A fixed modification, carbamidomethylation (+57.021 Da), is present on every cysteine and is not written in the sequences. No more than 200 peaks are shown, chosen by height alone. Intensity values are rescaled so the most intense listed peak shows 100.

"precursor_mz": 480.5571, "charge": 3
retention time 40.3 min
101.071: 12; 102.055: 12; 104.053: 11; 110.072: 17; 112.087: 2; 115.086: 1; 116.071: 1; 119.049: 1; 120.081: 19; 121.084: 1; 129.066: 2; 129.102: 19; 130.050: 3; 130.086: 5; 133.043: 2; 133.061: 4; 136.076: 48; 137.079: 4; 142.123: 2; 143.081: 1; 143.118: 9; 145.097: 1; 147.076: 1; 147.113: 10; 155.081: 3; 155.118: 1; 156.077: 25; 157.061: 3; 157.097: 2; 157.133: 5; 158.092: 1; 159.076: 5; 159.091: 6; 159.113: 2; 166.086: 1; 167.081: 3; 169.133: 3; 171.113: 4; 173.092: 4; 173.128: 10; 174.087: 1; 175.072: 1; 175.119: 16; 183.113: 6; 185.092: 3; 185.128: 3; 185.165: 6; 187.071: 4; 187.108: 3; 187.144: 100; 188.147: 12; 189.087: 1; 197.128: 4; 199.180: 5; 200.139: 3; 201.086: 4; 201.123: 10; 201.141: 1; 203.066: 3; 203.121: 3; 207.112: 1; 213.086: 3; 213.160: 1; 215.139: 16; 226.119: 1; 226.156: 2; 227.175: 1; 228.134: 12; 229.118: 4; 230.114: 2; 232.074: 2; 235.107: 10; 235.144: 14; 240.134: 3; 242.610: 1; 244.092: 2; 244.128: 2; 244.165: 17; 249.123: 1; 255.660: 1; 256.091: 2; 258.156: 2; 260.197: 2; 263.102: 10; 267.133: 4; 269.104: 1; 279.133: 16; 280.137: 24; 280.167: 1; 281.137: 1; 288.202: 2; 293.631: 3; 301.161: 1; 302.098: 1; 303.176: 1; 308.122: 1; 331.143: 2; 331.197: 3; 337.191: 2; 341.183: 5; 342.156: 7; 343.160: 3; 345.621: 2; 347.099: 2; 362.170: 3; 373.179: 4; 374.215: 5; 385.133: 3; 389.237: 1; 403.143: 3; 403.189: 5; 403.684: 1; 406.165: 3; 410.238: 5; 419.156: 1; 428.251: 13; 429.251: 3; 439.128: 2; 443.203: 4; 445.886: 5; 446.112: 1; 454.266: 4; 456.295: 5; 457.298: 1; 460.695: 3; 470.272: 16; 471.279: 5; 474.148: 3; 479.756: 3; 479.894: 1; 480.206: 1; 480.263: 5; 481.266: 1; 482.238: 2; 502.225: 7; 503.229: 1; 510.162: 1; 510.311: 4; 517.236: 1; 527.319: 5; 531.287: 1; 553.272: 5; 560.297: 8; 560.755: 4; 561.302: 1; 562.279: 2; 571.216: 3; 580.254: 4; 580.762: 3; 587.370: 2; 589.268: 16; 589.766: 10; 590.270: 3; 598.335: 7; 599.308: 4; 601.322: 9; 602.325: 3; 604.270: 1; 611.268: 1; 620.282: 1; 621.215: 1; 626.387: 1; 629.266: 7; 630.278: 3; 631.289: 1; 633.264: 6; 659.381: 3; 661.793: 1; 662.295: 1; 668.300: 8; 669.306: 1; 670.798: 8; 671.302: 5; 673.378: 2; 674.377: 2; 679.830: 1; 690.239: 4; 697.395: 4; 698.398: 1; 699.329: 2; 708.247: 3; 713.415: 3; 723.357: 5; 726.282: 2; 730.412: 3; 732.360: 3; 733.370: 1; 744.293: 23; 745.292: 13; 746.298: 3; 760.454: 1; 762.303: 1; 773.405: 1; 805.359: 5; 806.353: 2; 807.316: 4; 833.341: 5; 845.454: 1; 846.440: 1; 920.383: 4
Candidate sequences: {"VYGSLDHDSGSFR": "99%"}
Molecular formula: C62H90N18O22; Error: +1.2 ppm; Bonds covered: 9 of 12; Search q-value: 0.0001; Protein: Regulator of nonsense transcripts 1-like protein (GL50803_0013452, E2RTN1); Position in protein: 842-854; Species: Giardia intestinalis; Neutral mass: 1438.649 Da; Residues the ladder does not order: S9-F12
Annotation: 136.076 imm(Y), 120.081 imm(F), 110.072 imm(H), 175.119 y1, 589.268 y11^2, 235.144 a2, 589.766 y11^2 isotope, 670.798 y12^2, 668.300 y6, 553.272 y5, 671.302 y12^2 isotope, 805.359 y7, 580.254 y11-H2O^2, 137.079 imm(Y) isotope, 560.755 y10^2, 920.383 y8, 590.270 y11^2 2nd isotope, 460.695 y8^2, 112.087 imm(R-NH3), 158.092 y1-NH3, 517.236 y9^2, 662.295 y12-H2O^2 isotope, 669.306 y6 isotope, 308.122 int YGS, 121.084 imm(F) isotope, 661.793 y12-H2O^2

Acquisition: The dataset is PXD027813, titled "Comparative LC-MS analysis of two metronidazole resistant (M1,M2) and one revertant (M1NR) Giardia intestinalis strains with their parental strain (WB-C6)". organism=Giardia lamblia ATCC 50803. The sample: material: trophozoite cells; medium: TYI-S-33; strain: WB-C6; genotype: parental, metronidazole sensitive. The protease used was trypsin. MS/MS on Q Exactive Plus, fragmentation by HCD.